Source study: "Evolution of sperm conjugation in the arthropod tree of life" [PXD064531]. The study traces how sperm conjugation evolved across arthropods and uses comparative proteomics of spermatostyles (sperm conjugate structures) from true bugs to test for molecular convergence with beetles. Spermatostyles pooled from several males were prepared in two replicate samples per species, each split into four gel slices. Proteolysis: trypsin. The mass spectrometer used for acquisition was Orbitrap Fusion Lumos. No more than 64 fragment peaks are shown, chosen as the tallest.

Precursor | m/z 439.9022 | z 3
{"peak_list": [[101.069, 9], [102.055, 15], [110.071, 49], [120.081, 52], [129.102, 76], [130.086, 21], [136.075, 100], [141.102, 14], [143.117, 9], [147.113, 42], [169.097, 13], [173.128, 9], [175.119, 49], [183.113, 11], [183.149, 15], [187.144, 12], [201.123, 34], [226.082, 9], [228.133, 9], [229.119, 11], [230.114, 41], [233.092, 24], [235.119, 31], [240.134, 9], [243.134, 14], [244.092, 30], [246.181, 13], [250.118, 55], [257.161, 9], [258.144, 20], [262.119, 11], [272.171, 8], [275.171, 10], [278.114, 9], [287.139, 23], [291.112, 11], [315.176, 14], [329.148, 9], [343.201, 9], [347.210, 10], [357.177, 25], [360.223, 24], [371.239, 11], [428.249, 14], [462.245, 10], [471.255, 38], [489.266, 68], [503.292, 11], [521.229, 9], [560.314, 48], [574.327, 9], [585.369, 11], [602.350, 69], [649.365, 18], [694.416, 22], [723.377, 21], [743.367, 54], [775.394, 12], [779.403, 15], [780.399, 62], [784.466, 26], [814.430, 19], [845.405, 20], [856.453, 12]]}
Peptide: INPHLPAEEAAR [strong]
PTMs: none | Molecular formula: C57H92N18O18 | Calculated monoisotopic mass: 1316.6837 Da | Observed mass: 1316.685 Da | Order not shown by the fragments: I1-N2, P3-H4, P6-A11
Assigned peaks:
mz,ion
743.37,y7
175.12,y1
110.07,imm(H)
102.06,imm(E)
856.45,y8
462.25,b4
228.13,b2